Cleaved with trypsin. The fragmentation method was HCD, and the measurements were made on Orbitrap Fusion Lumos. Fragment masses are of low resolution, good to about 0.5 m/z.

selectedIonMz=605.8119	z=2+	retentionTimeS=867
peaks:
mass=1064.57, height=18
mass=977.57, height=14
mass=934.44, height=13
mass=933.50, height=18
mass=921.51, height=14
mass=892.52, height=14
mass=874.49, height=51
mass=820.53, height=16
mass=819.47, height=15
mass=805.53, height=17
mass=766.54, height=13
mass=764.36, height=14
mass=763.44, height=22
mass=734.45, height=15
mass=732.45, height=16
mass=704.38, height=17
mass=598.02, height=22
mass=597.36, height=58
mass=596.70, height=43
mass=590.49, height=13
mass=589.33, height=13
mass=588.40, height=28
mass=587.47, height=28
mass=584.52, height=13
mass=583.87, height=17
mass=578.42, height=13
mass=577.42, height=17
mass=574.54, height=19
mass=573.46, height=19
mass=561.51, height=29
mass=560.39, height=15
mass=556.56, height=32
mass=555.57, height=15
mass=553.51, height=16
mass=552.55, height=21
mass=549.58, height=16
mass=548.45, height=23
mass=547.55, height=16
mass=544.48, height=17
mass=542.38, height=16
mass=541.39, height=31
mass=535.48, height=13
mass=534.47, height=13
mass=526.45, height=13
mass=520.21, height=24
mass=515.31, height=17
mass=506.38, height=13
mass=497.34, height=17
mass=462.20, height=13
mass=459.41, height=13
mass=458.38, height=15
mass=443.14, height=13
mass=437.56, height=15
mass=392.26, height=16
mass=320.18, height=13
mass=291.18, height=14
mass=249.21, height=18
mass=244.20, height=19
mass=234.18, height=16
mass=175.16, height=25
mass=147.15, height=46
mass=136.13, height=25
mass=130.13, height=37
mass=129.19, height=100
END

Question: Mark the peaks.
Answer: a1 (129.19), y1 (147.15), precursor-H2O++ (596.70), y9 (763.44), b2 (244.20), b12 (1064.57), y2 (234.18), b8 (732.45), y4 (392.26), y10 (820.53), b9 (819.47), b11 (977.57), y3 (291.18), y5-NH3 (462.20)

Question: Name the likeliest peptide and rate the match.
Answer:
1) RSFGGGGLSTGSK: 99%